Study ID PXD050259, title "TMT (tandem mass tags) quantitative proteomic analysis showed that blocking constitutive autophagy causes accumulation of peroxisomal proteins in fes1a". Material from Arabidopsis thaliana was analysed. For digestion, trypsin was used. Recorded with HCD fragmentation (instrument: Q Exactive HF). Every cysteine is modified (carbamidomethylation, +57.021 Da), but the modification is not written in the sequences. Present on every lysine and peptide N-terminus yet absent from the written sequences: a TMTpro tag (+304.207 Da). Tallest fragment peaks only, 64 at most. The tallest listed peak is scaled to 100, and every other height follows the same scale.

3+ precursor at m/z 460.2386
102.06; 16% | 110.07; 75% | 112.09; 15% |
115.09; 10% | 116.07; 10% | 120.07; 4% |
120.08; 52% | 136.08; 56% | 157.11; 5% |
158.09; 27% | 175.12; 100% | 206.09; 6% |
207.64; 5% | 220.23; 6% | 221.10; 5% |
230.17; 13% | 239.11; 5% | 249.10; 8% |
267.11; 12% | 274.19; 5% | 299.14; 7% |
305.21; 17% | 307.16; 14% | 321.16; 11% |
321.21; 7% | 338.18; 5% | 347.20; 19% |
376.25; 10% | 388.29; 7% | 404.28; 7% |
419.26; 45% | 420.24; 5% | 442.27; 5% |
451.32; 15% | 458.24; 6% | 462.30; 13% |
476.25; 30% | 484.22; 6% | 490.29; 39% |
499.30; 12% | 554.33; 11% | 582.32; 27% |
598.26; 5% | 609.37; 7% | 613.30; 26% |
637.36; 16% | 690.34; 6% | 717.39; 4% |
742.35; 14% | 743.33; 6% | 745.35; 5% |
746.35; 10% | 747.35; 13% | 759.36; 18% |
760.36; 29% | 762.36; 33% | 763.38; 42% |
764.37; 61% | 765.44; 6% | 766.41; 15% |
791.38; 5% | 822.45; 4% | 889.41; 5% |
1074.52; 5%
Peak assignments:
* 102.06 = imm E
* 110.07 = imm H
* 112.09 = imm R-NH3
* 120.08 = imm F
* 157.11 = y1-H2O
* 158.09 = y1-NH3
* 175.12 = y1
* 239.11 = internal-EH-CO
* 249.10 = internal-EH-H2O
* 267.11 = internal-EH
* 305.21 = tag ion
* 307.16 = y5^2+
* 347.20 = y3
* 419.26 = b2
* 458.24 = y4-H2O
* 462.30 = a3
* 476.25 = y4
* 490.29 = b3
* 609.37 = a4
* 613.30 = y5
* 637.36 = b4
* 742.35 = y6
* 766.41 = b5
* 889.41 = y7
Candidate: GGAFEHEATR 99%
PTMs: only the fixed ones | Monoisotopic mass: 1377.6962 Da | Matched intensity: 53% | Cleavages seen: 7 of 9 | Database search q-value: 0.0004 | Measured neutral mass: 1377.694 Da | Order not fixed by the main ion series: G1-G2, A8-T9